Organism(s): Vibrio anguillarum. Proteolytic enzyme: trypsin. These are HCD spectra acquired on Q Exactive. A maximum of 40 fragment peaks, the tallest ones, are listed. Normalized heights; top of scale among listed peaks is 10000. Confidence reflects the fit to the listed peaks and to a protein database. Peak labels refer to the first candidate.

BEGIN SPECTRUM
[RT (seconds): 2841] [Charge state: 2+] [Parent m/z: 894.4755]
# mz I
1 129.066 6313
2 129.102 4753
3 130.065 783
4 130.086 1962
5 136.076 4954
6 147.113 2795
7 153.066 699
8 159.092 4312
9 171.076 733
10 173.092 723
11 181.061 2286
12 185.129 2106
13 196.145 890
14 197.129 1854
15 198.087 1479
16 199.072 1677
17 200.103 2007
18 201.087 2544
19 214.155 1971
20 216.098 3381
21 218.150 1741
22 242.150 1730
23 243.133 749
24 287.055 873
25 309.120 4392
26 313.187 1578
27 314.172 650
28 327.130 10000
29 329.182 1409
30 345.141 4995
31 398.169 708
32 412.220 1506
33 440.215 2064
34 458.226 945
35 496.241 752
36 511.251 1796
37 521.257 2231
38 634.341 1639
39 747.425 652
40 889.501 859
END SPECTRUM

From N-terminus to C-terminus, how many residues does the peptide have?
It contains 17 residues.

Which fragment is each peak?
147.11,y1+ +K
218.15,y2+ +A
521.26,y5+ +SSE
634.34,y6+ +L
747.43,y7+ +L
889.50,y9+ +AA
345.14,b3+ +ESQ
458.23,b4+ +I
129.10,y1-H2O+
130.09,y1-NH3+
329.18,y3-H2O+
199.07,b2-H2O+
327.13,b3-H2O+
440.22,b4-H2O+
511.25,b5-H2O+
313.19,int. QIA
314.17,int. LEA

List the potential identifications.
ESQIAQLEAALLSSEAK
Conf.: firm

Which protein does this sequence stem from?
Protein GrpE (grpE, A0A1V9JW21), residues 49 to 65.

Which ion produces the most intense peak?
m/z 327.130, ion b3-H2O+, the first 3 residues (ESQ), charge 1+ after loss of water.

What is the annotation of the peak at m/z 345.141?
The peak at m/z 345.141 is the ion b3+, which here means the first 3 residues (ESQ), charge 1+.

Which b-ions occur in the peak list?
b3 and b4.